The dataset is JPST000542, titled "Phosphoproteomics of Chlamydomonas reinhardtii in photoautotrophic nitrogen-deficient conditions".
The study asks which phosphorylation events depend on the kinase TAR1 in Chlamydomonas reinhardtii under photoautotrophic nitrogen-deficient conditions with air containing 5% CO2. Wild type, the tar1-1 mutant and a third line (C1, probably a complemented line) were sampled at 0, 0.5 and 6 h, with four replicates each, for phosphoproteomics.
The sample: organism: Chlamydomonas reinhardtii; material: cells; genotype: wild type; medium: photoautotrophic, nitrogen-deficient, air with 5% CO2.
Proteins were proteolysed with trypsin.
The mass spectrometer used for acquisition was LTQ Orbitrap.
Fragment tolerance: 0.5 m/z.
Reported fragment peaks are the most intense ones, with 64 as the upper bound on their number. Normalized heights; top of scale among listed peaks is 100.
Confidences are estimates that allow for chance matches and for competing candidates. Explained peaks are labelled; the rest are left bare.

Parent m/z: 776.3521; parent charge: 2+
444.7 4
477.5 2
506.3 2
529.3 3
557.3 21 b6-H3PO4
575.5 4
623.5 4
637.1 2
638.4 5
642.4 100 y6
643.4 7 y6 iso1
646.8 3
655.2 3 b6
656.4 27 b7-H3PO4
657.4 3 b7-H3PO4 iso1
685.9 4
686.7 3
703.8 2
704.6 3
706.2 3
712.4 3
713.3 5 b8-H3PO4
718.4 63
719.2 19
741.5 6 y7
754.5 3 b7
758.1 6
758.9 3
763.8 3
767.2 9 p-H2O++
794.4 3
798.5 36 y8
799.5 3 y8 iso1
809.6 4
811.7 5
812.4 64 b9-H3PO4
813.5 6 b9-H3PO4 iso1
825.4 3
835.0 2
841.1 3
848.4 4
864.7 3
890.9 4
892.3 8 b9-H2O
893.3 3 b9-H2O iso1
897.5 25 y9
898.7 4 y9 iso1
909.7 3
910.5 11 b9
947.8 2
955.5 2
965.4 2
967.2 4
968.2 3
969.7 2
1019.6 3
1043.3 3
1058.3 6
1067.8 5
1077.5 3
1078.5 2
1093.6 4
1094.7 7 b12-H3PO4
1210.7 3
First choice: MS(+79.97)DAGIVGVPGQQGR, probability 0.99
Mods: phosphorylation on S2
Chemical formula: C60H103N20O24PS
Calculated monoisotopic mass: 1550.6912 Da
Intensity explained: 62%
Backbone bonds with an ion: 4 of 14